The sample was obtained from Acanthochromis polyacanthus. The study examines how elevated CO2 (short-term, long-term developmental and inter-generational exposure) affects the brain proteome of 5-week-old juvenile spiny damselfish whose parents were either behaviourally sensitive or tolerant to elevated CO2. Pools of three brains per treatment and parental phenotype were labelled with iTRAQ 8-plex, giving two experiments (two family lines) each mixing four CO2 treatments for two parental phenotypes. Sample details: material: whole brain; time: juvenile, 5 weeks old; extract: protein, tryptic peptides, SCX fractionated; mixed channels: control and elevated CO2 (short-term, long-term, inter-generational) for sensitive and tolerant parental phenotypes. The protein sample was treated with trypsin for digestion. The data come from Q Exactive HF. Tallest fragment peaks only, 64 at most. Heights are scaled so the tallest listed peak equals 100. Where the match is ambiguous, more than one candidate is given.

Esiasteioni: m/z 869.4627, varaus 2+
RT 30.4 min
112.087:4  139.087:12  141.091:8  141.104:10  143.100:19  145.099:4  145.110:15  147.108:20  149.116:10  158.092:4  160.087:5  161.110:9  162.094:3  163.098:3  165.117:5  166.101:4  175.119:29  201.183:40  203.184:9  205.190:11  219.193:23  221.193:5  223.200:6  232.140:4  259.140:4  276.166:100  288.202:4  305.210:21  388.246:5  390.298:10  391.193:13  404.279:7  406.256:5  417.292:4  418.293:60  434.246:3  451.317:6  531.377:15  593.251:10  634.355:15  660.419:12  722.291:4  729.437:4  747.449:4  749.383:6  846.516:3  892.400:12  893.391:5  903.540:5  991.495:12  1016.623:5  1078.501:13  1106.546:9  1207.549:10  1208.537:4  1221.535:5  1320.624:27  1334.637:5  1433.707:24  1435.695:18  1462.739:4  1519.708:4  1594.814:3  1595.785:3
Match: (+304.21)-ILESVGIESDDTR (0.99)
Mods: an iTRAQ 8-plex tag on the N-terminus | Precursor mass error: +0.5 ppm | Bonds covered: 11 of 12 | Organism: Acanthochromis polyacanthus
Marked peaks:
| m/z | ion |
|---|---|
| 175.119 | y1 |
| 276.166 | y2 |
| 391.193 | y3 |
| 593.251 | y5 |
| 722.291 | y6 |
| 892.400 | y8 |
| 1078.501 | y10 |
| 1207.549 | y11 |
| 1320.624 | y12 |
| 418.293 | b1 |
| 531.377 | b2 |
| 660.419 | b3 |
| 747.449 | b4 |
| 846.516 | b5 |
| 903.540 | b6 |
| 1016.623 | b7 |
| 1462.739 | b11 |
| 158.092 | y1-NH3 |
| 259.140 | y2-NH3 |
| 729.437 | b4-H2O |
| 390.298 | a1 |
| 112.087 | imm. R-NH3 |
| 305.210 | whole tag |